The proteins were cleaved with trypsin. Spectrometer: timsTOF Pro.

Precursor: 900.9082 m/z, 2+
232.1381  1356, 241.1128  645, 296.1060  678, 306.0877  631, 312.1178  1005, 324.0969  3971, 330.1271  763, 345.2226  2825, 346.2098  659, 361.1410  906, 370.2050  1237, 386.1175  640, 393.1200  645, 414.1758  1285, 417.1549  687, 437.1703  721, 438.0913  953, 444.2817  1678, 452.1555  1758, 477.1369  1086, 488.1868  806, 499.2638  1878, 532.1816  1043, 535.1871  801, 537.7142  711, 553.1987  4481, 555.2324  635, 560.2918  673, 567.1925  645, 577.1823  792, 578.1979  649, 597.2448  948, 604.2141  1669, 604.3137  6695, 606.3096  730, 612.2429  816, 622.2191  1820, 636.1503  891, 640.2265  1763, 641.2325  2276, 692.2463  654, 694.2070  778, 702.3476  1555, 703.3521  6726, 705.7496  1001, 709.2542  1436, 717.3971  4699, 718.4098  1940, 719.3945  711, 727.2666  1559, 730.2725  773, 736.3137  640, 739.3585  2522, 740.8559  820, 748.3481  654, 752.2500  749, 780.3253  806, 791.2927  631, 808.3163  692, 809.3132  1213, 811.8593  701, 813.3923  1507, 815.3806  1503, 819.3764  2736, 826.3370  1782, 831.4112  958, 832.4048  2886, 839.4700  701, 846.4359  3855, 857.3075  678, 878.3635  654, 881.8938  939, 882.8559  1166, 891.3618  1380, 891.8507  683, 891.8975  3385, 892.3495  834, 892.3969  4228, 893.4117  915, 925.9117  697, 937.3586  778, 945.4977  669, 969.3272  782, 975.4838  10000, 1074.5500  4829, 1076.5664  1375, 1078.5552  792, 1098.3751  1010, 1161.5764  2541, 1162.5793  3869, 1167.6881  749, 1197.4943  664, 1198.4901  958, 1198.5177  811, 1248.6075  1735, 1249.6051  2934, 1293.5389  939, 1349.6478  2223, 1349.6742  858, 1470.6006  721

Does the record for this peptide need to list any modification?
Modified: yes (carbamidomethylation on C2 and carbamidomethylation on C11).

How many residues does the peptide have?
A total of 15 residues.

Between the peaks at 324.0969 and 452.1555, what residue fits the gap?
The observed gap, 128.0586, agrees with the residue mass of glutamine (Q), 128.0586.

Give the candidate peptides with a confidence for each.
  YC[+57.0215]QTSSVEEIC[+57.0215]VLGR (99%)

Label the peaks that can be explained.
y8+ (975.48), y5+ (604.31), y9+ (1074.55), y6+ (717.40), b4+ (553.20), precursor-NH3++ (892.40), b2+ (324.10), y7+ (846.44), precursor-H2O++ (891.90), y3+ (345.22), y14++ (819.38), y10+ (1161.58), y13++ (739.36), b5-H2O+ (622.22), b7+ (826.34), b5+ (640.23), b3+ (452.16), y11+ (1248.61), y4+ (444.28), b6+ (727.27), b6-H2O+ (709.25), y2+ (232.14), b7-NH3+ (809.31), b10+ iso1 (1198.49), y12+ (1349.67), b4-H2O+ (535.19), b8-H2O+ (937.36), b7-H2O+ (808.32), a2+ (296.11), b10+ (1197.49), b2-H2O+ (306.09)

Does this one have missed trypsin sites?
Count: 0.